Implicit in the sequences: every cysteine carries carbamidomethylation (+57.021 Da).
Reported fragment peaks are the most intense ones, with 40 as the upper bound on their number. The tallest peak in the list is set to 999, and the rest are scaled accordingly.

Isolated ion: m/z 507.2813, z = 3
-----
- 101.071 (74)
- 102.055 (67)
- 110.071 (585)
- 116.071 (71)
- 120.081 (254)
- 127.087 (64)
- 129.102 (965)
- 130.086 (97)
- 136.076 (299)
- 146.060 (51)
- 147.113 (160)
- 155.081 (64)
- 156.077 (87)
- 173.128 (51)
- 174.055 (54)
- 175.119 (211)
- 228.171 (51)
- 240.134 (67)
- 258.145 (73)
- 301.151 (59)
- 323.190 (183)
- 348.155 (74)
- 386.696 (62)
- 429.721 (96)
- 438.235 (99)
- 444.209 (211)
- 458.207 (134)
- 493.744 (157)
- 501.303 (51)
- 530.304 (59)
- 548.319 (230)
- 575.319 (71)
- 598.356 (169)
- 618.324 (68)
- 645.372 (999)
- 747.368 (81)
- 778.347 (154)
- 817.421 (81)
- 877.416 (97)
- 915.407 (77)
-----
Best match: KEAFVKGDPPIYR, confident, 99%
Molecular formula: C71H110N18O19
Calculated monoisotopic mass: 1518.8195 Da
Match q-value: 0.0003
Source protein: Complement C5 (C5, P06684)
Location: 1218-1230
Organism: Mus musculus
Residues the ladder does not order: K1-E2, A3-V5, G7-D8, P10-Y12
Identified fragments: 175.119 (y1 +R), 548.319 (y4 +PIY), 645.372 (y5 +P), 323.190 (y5++), 817.421 (y7 +GD), 258.145 (b2 +KE), 575.319 (b5 +AFV), 438.235 (b8++ +KGD), 240.134 (b2-H2O), 429.721 (b8-NH3++), 228.171 (internal VK), 301.151 (internal KGD), 348.155 (internal EAF), 102.055 (E immonium), 120.081 (F immonium), 136.076 (Y immonium)

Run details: The biological material was derived from Mus musculus. Recorded for this sample: material: blood plasma. Proteins were cut into peptides with trypsin. Fragmentation = HCD.